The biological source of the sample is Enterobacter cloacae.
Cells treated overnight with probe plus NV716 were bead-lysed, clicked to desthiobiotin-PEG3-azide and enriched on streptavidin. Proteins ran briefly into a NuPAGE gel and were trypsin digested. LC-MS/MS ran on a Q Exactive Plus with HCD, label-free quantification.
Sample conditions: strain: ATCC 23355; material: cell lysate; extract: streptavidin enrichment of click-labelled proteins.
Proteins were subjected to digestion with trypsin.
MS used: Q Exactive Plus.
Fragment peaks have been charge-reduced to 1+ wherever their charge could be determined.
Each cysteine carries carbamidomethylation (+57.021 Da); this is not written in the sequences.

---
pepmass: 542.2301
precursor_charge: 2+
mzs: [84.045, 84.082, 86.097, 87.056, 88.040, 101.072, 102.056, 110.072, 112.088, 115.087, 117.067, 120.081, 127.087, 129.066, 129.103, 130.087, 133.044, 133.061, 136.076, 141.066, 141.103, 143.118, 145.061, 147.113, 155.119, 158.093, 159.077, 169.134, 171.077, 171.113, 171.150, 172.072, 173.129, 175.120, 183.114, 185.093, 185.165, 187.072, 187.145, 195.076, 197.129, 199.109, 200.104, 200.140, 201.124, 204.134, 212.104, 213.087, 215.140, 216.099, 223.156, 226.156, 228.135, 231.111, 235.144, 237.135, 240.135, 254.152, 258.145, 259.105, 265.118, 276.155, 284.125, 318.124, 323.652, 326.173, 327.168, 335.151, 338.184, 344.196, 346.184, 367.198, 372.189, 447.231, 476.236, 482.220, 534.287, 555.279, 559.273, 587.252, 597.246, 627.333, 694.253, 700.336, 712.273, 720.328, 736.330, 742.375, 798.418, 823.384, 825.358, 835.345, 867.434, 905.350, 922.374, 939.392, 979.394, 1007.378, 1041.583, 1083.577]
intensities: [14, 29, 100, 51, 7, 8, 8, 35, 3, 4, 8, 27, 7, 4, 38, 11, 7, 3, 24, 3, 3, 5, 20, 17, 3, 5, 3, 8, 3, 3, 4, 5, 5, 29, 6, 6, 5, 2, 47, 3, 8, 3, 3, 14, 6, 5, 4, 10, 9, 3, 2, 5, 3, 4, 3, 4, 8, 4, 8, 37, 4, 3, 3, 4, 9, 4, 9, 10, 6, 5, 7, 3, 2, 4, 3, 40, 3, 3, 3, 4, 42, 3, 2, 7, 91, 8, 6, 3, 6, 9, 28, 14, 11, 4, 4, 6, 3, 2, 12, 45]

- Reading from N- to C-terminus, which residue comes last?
  R = arginine.

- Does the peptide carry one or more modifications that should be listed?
  No modification to report.

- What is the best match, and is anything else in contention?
  SGNIDDFCR
Probability correct: 99%

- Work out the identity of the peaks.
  [(86.10, "imm(L/I)"), (87.06, "imm(N)"), (88.04, "imm(D)"), (112.09, "imm(R-NH3)"), (117.07, "a2"), (120.08, "imm(F)"), (133.04, "imm(C(cam))"), (145.06, "b2"), (158.09, "y1-NH3"), (172.07, "internal GN"), (175.12, "y1"), (200.14, "internal NI-CO"), (228.14, "internal NI"), (231.11, "a3"), (259.11, "b3"), (318.12, "y2-NH3"), (335.15, "y2"), (344.20, "a4"), (372.19, "b4"), (482.22, "y3"), (597.25, "y4"), (712.27, "y5"), (825.36, "y6"), (922.37, "y7-NH3"), (979.39, "y8-NH3")]

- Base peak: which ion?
  The m/z 86.097 peak is imm(L/I), meaning the immonium ion of leucine or isoleucine.

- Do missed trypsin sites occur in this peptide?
  Count: 0.

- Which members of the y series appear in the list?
  y1, y2, y3, y4, y5 and y6.